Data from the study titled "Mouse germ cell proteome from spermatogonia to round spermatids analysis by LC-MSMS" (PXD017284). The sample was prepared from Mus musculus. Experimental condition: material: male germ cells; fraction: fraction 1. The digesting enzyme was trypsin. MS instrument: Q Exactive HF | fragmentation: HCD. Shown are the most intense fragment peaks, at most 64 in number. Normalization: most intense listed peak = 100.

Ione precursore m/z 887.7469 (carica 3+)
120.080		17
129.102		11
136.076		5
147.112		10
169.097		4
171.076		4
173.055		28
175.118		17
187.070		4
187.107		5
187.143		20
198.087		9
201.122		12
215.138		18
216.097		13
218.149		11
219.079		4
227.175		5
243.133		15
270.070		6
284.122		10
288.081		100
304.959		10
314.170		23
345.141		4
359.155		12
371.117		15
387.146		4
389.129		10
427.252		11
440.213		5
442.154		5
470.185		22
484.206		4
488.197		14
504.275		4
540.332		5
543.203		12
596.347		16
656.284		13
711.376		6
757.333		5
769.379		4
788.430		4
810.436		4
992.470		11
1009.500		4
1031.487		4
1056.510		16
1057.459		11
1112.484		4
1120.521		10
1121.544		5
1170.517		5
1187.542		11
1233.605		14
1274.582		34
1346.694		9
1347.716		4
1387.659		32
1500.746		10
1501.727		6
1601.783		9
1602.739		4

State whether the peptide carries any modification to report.
Yes, as follows: deamidation on N8.

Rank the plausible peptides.
DGDVTITN(+0.98)DGATILSMMDVDHQIAK (0.85); else DGDVTITNDGATILSMMDVDHQIAK isolated at M+1 (0.05)
The 1 Da shift has two readings: isotope or deamidation.

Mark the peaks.
y1 = 147.112, y2 = 218.149, y5 = 596.347, y6 = 711.376, y7 = 810.436, y9 = 1056.510, y10 = 1187.542, y13 = 1500.746, y14 = 1601.783, b2 = 173.055, b3 = 288.081, b4 = 387.146, b5 = 488.197, b13 = 1274.582, b14 = 1387.659, y1-H2O = 129.102, y2-NH3 = 201.122, y10-NH3 = 1170.517, b3-H2O = 270.070, b5-H2O = 470.185, a4 = 359.155, internal-TI-CO = 187.143, internal-TI = 215.138, internal-SM = 219.079, internal-IL = 227.175, internal-DGAT = 345.141, internal-TN(+0.98)DG = 389.129

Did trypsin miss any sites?
Missed sites: 0.

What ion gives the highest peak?
Ion: b3. m/z: 288.081. Corresponds to the first 3 residues (DGD), charge 1+.